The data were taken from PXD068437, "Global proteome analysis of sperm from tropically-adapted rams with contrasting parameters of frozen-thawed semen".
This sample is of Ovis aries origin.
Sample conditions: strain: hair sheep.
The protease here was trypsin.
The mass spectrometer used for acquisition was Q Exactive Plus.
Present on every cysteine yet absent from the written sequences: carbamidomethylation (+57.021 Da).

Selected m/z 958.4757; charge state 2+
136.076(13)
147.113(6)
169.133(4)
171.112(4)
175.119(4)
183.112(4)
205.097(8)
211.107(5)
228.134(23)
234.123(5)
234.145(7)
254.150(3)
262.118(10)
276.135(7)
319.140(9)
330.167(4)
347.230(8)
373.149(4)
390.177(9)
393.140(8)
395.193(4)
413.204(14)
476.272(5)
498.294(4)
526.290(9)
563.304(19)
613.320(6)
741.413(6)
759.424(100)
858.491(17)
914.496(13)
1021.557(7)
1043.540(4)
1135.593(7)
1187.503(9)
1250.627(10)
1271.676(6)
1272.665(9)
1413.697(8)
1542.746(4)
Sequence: INFGAYDNYVPVSELSK (confidence 0.99)
Elemental formula: C88H130N20O28 | Monoisotopic mass: 1914.9363 Da | Precursor error: +0.3 ppm | Bond coverage: 12 of 16 | Precursor neutral mass: 1914.937 Da | Order not shown by the fragments: I1-N2, F3-A5, P11-V12
Fragment matches:
136.076(13) <immonium Y>
147.113(6) <y1>
169.133(4) <none>
171.112(4) <none>
175.119(4) <none>
183.112(4) <none>
205.097(8) <int. FG>
211.107(5) <b2-NH3>
228.134(23) <b2>
234.123(5) <int. NF-CO>
234.145(7) <y2>
254.150(3) <none>
262.118(10) <int. NF>
276.135(7) <int. FGA>
319.140(9) <int. NFG>
330.167(4) <int. SEL>
347.230(8) <y3>
373.149(4) <none>
390.177(9) <int. NFGA>
393.140(8) <int. YDN>
395.193(4) <none>
413.204(14) <int. PVSE>
476.272(5) <y4>
498.294(4) <none>
526.290(9) <int. PVSEL>
563.304(19) <y5>
613.320(6) <int. PVSELS>
741.413(6) <y7-H2O>
759.424(100) <y7>
858.491(17) <y8>
914.496(13) <none>
1021.557(7) <y9>
1043.540(4) <none>
1135.593(7) <y10>
1187.503(9) <none>
1250.627(10) <y11>
1271.676(6) <none>
1272.665(9) <none>
1413.697(8) <y12>
1542.746(4) <none>